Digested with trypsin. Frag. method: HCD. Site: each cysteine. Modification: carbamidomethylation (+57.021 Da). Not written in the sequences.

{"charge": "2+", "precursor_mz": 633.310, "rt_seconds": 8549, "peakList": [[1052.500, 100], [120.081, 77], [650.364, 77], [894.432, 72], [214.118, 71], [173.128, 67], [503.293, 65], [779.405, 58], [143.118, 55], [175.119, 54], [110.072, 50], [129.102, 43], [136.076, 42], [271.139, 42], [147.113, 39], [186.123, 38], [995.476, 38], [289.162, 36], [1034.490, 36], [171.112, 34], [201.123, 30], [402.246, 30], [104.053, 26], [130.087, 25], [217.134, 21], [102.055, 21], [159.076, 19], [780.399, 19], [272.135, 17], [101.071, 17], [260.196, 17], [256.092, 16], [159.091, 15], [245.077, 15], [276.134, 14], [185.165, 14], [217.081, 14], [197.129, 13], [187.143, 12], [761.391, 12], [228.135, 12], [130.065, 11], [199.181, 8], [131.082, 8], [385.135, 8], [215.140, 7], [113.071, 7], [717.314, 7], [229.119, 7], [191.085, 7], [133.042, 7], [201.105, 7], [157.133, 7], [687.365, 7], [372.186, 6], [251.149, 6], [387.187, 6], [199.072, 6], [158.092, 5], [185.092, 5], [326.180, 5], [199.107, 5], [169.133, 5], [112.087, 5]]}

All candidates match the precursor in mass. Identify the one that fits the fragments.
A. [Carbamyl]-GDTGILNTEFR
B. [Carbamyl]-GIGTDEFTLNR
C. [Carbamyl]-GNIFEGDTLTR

[Carbamyl]-GIGTDEFTLNR (B). Per candidate, the matched b and y ions number 2 for A, 12 for B and 1 for C.

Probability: 99%
Matched peaks:
* 175.119 = y1
* 289.162 = y2
* 402.246 = y3
* 503.293 = y4
* 650.364 = y5
* 779.405 = y6
* 894.432 = y7
* 995.476 = y8
* 1052.500 = y9
* 214.118 = b2
* 271.139 = b3
* 372.186 = b4
* 158.092 = y1-NH3
* 272.135 = y2-NH3
* 761.391 = y6-H2O
* 1034.490 = y9-H2O
* 186.123 = a2
* 131.082 = int(GT-CO)
* 143.118 = int(IG-CO)
* 159.076 = int(GT)
* 171.112 = int(IG)
* 187.143 = int(TL-CO)
* 197.129 = int(TL-H2O)
* 199.072 = int(TD-H2O)
* 215.140 = int(TL)
* 217.081 = int(TD)
* 228.135 = int(LN)
* 245.077 = int(DE)
* 387.187 = int(IGTD)
* 102.055 = immonium E
* 112.087 = immonium R-NH3
* 120.081 = immonium F